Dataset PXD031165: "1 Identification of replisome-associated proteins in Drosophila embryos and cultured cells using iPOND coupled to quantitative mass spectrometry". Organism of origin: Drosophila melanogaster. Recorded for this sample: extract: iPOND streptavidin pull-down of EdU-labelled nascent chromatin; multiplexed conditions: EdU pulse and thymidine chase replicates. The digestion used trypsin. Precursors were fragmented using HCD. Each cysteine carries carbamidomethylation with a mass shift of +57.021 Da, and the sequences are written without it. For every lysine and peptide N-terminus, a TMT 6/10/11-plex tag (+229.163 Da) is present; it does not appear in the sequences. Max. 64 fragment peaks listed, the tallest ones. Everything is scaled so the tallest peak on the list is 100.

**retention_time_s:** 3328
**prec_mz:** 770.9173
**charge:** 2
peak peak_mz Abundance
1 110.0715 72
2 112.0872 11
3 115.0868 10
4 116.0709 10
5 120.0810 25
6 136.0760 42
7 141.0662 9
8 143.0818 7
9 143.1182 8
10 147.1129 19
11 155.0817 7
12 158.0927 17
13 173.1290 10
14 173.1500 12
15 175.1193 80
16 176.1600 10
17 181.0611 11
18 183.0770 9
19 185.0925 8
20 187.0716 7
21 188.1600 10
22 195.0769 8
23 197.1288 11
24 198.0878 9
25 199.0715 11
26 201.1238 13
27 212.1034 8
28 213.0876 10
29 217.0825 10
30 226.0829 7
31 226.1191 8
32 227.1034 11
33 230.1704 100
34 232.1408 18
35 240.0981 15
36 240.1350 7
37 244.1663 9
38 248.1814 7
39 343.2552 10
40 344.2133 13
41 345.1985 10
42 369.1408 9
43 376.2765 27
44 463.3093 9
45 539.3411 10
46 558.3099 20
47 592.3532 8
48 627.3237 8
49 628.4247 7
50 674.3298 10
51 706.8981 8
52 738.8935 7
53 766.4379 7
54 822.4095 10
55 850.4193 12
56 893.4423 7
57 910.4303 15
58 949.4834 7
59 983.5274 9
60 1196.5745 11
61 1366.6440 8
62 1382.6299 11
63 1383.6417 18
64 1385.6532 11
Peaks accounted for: 136.0760 -> immonium Y | 230.1704 -> tag ion | 344.2133 -> b1 | 376.2765 -> y1 | 463.3093 -> y2 | 558.3099 -> b3 | 592.3532 -> y3 | 850.4193 -> b5 | 949.4834 -> b6 | 983.5274 -> y6
Best hit: NVDYEVQ[+0.9840]SK
Assignment confidence: likely
Precursor neutral mass: 1539.820 Da